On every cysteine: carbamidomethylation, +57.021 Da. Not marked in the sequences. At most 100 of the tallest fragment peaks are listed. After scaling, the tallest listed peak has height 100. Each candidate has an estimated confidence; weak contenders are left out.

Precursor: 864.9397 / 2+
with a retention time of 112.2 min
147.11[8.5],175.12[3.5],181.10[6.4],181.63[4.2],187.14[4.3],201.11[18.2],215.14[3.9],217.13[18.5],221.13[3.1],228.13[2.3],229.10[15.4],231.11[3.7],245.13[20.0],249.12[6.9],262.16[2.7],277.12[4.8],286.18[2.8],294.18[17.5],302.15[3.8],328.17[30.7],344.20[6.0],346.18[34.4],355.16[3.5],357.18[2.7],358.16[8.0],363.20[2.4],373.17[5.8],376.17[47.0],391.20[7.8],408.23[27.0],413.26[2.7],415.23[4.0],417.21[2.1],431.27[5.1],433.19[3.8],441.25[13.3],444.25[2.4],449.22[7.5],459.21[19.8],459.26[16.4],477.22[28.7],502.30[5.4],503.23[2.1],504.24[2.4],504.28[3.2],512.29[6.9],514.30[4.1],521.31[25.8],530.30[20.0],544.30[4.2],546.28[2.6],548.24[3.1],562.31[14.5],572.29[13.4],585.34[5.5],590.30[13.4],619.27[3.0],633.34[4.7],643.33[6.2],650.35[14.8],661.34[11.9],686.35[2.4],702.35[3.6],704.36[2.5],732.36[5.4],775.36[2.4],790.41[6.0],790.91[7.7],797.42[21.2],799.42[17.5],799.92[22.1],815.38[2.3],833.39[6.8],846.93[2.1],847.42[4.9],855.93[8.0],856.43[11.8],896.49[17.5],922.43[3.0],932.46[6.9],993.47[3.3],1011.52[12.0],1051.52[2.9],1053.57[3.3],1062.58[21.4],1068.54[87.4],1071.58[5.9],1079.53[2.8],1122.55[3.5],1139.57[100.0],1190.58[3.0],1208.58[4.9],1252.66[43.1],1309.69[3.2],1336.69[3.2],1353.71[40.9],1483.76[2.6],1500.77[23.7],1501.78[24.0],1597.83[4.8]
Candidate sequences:
  MPFTLAGDVFELNFK (confidence 99%)
Mods: none
Calculated monoisotopic mass: 1727.8593 Da
Mass error: +3.2 ppm
Cleavages seen: 14 of 14
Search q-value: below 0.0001
Order not fixed by the main ion series: none
Assignments:
| m/z | ion |
|---|---|
| 1139.57 | y10 |
| 1068.54 | y9 |
| 376.17 | b3 |
| 1252.66 | y11 |
| 1353.71 | y12 |
| 346.18 | int. PFT |
| 328.17 | int. PFT-H2O |
| 477.22 | b4 |
| 408.23 | y3 |
| 521.31 | y4 |
| 1501.78 | y13 13C |
| 1500.77 | y13 |
| 799.92 | y14++ 13C |
| 797.42 | y6 |
| 530.30 | int. PFTLA |
| 245.13 | int. PF |
| 459.21 | b4-H2O |
| 217.13 | int. PF-CO |
| 201.11 | a2 |
| 799.42 | y14++ |
| 294.18 | y2 |
| 896.49 | y7 |
| 459.26 | int. PFTL |
| 229.10 | b2 |
| 650.35 | y5 |
| 562.31 | a5 |
| 572.29 | b5-H2O |
| 590.30 | b5 |
| 1011.52 | y8 |
| 661.34 | b6 |
| 856.43 | prec-H2O++ 13C |
| 147.11 | y1 |
| 855.93 | prec-H2O++ |
| 358.16 | b3-H2O |
| 391.20 | y3-NH3 |
| 790.91 | y14-H2O++ 13C |
| 449.22 | a4 |
| 932.46 | b9 |
| 249.12 | int. FT |
| 833.39 | b8 |
| 643.33 | b6-H2O |
| 790.41 | y14-H2O++ |
| 1208.58 | b11 |
| 1597.83 | y14 |
| 277.12 | int. FE |
| 633.34 | a6 |
| 187.14 | int. TL-CO |
| 215.14 | int. TL |
| 231.11 | int. FT-H2O |
| 1122.55 | y10-NH3 |
| 1336.69 | y12-NH3 |
| 504.28 | y4-NH3 |
| 221.13 | int. FT-CO |
| 1051.52 | y9-NH3 |
| 1079.53 | b10 |
| 286.18 | int. TLA |
| 357.18 | int. ELN |
| 1483.76 | y13-NH3 |
| 504.24 | int. FELN |
| 815.38 | b8-H2O |
| 228.13 | int. LN |

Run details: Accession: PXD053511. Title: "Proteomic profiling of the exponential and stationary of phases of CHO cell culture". Sample origin: Cricetulus griseus. Experimental condition: strain: CHO-K1GS (non-antibody producing); material: cell pellet; medium: CD FortiCHO with 4 mM L-glutamine; treatment: cycloheximide before harvest; dose: 100 µg/ml for 5 min; time: 96 h (exponential phase). Proteolysis was carried out with trypsin. Spectra were recorded on Orbitrap Eclipse using HCD fragmentation.